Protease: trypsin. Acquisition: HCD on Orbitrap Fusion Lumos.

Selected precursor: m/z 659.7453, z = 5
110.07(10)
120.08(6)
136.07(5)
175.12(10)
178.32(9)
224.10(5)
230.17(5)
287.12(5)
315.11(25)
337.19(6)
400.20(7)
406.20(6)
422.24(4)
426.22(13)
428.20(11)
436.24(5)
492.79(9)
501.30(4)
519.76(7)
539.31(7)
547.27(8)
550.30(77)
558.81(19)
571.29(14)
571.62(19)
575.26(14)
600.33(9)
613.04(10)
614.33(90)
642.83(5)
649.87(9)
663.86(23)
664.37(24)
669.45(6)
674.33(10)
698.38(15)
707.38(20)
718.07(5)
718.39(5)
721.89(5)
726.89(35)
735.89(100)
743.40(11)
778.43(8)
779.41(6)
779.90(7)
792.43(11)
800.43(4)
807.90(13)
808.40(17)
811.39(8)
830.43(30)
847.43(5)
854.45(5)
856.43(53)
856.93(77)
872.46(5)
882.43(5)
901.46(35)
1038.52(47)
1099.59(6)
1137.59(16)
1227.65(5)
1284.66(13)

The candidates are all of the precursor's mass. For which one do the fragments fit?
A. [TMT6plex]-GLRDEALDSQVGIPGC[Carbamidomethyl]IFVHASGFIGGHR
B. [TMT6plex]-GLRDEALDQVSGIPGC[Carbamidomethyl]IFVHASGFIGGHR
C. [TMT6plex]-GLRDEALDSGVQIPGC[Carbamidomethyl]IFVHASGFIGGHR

The peptide is [TMT6plex]-GLRDEALDQVSGIPGC[Carbamidomethyl]IFVHASGFIGGHR (B).

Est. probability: 99%
What each peak is: 175.12 (y1 +R), 426.22 (y4 +GGH), 539.31 (y5 +I), 743.40 (y7 +GF), 830.43 (y8 +S), 901.46 (y9 +A), 1038.52 (y10 +H), 519.76 (y10++), 1137.59 (y11 +V), 1284.66 (y12 +F), 642.83 (y12++), 807.90 (y15++ +GC[Carbamidomethyl]I), 856.43 (y16++ +P), 571.29 (y16+++), 436.24 (b6++), 492.79 (b7++ +L), 1099.59 (b8 +D), 550.30 (b8++), 1227.65 (b9 +Q), 614.33 (b9++), 663.86 (b10++ +V), 707.38 (b11++ +S), 735.89 (b12++ +G), 792.43 (b13++ +I), 847.43 (y16-H2O++), 854.45 (b6-NH3), 698.38 (b11-H2O++), 726.89 (b12-H2O++), 315.11 (PGC[Carbamidomethyl] internal), 428.20 (IPGC[Carbamidomethyl] internal), 575.26 (PGC[Carbamidomethyl]IF internal), 674.33 (PGC[Carbamidomethyl]IFV internal), 110.07 (H immonium), 120.08 (F immonium), 230.17 (whole tag), 571.62 (y16+++ isotope), 664.37 (b10++ isotope), 808.40 (y15++ isotope), 856.93 (y16++ isotope)